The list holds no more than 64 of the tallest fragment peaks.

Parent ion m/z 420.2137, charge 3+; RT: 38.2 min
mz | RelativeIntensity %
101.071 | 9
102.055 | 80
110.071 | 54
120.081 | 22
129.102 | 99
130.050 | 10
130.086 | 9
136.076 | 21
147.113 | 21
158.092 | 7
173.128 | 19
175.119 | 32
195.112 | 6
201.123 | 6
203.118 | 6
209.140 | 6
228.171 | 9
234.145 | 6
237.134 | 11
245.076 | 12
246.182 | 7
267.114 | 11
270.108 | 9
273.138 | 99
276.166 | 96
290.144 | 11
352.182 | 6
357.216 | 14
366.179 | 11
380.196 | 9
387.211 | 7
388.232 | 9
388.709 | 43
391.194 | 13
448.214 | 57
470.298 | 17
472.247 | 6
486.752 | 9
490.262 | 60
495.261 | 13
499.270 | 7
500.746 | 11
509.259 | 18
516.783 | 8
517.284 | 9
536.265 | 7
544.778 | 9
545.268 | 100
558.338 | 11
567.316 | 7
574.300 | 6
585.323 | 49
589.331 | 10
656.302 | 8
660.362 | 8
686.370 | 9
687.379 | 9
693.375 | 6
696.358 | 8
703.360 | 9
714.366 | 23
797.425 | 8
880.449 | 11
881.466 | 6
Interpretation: KVEIDEPGDTR
Match probability: 99%
Chemical formula: C52H87N15O21
Calculated monoisotopic mass: 1257.6201 Da
Precursor mass error: -0.7 ppm
Explained intensity: 49%
Organism: Bacteroides intestinalis
Order taken from the database: K1-V2
Peak annotations:
  545.27 y5
  273.14 y5(2+)
  276.17 y2
  102.06 Imm-E
  448.21 y4
  585.32 b5
  175.12 y1
  714.37 b6
  470.30 b4
  357.22 b3
  391.19 y3
  245.08 DE internal
  270.11 PGD internal
  228.17 b2
  686.37 a6
  656.30 y6-H2O
  696.36 b6-H2O
  158.09 y1-NH3
  567.32 b5-H2O

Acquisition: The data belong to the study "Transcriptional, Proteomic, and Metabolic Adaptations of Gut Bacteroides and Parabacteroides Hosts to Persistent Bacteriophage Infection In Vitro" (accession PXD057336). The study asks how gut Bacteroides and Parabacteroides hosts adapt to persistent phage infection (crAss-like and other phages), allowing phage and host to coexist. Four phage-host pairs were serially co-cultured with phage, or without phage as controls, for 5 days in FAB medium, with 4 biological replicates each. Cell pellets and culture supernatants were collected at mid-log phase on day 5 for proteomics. Proteolytic enzyme: trypsin. Fragmentation was carried out by HCD, with Orbitrap Exploris 480 as the instrument.